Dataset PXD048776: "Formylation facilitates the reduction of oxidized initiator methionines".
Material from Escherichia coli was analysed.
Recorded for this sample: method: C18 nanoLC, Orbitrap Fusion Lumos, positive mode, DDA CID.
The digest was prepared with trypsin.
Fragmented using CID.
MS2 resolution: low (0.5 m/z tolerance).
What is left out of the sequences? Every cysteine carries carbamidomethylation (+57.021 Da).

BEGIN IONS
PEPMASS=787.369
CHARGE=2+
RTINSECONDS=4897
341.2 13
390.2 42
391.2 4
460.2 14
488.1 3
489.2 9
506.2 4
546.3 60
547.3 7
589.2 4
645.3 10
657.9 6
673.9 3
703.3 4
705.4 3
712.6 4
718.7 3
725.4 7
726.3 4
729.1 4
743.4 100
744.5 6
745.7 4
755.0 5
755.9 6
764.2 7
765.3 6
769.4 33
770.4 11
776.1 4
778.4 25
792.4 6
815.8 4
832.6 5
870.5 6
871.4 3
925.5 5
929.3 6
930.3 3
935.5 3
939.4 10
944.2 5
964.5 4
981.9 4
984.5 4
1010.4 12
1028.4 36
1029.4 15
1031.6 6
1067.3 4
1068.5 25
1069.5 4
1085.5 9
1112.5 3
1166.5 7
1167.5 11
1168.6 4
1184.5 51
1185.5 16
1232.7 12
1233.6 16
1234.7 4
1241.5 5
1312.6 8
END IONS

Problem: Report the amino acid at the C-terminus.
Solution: R, that is, arginine.

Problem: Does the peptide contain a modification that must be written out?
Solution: Yes, the peptide is modified: oxidation on M7.

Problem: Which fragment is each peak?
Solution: 390.2: y4, 489.2: y5 +V, 546.3: y6 +G, 645.3: y7 +V, 792.4: y8 +F, 939.4: y9 +M(ox), 1068.5: y10 +E, 1167.5: y11 +V, 657.9: y12(2+) +F, 506.2: b5, 929.3: b8 +EM(ox)F, 1028.4: b9 +V, 1085.5: b10 +G, 1184.5: b11 +V, 1241.5: b12 +G, 1312.6: b13 +A, 1010.4: b9-H2O, 1166.5: b11-H2O, 778.4: p-H2O(2+), 391.2: y4 isotope, 547.3: y6 isotope, 930.3: b8 isotope, 1029.4: b9 isotope, 1069.5: y10 isotope, 1168.6: y11 isotope, 1185.5: b11 isotope

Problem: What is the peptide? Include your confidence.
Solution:
* GSDFVEM(ox)FVGVGASR (almost certain)

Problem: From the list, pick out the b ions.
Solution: b5, b8, b9, b10, b11, b12 and b13.

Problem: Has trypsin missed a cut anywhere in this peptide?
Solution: No, none.

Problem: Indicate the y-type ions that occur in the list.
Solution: y4, y5, y6, y7, y8, y9, y10, y11 and y12.